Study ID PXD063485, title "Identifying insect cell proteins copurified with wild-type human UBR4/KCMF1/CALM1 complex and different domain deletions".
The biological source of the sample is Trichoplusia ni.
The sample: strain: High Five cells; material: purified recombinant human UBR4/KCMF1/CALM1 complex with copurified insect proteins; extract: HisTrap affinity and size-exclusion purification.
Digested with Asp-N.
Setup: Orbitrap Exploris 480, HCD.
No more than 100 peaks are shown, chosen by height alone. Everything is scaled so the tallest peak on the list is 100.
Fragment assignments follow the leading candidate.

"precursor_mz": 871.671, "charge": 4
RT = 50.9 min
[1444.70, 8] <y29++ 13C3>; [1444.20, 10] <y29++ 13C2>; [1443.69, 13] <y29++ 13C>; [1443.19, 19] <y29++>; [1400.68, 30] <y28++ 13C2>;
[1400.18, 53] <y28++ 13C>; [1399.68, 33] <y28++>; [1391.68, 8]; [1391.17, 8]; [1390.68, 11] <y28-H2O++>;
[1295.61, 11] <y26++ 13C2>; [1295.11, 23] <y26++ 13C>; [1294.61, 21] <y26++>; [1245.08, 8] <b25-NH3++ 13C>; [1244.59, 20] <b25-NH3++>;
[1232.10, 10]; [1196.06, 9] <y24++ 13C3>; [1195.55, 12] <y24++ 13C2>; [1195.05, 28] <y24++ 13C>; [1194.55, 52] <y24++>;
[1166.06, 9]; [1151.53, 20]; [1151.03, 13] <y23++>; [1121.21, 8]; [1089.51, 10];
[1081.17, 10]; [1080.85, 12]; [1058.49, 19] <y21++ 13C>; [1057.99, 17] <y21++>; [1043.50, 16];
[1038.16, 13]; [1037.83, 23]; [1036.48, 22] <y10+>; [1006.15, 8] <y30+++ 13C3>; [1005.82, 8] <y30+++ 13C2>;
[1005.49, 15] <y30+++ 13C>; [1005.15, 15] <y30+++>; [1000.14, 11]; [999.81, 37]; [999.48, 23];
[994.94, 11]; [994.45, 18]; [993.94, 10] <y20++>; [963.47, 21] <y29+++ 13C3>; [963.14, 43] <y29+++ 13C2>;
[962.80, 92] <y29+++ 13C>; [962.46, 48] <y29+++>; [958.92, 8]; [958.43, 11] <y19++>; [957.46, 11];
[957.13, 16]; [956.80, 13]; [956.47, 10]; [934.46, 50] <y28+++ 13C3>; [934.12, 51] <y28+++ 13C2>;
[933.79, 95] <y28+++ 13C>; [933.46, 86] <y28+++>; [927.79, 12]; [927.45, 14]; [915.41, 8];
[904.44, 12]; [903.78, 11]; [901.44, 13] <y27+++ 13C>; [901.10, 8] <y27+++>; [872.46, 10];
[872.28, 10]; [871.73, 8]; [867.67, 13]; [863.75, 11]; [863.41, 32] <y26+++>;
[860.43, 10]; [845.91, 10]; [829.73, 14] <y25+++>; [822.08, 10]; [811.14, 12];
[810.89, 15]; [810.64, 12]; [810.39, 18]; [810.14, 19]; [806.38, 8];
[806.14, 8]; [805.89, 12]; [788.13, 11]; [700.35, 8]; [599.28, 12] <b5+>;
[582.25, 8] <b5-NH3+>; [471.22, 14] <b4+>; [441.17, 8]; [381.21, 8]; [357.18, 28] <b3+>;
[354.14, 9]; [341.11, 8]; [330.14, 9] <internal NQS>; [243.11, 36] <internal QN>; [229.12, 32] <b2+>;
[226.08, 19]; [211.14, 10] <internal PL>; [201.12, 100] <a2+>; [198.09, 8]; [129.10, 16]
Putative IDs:
#1 DLQNQSPLTVSSVKASSSSSNSKDGAKDSNKDMA	fairly confident
Calculated monoisotopic mass: 3482.6431 Da; Bond coverage: 14 of 33; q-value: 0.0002; Protein's organism: Trichoplusia ni; Neutral mass: 3482.655 Da; Order not fixed by the main ion series: D1-L2, S12-V13, S16-D24, G25-A34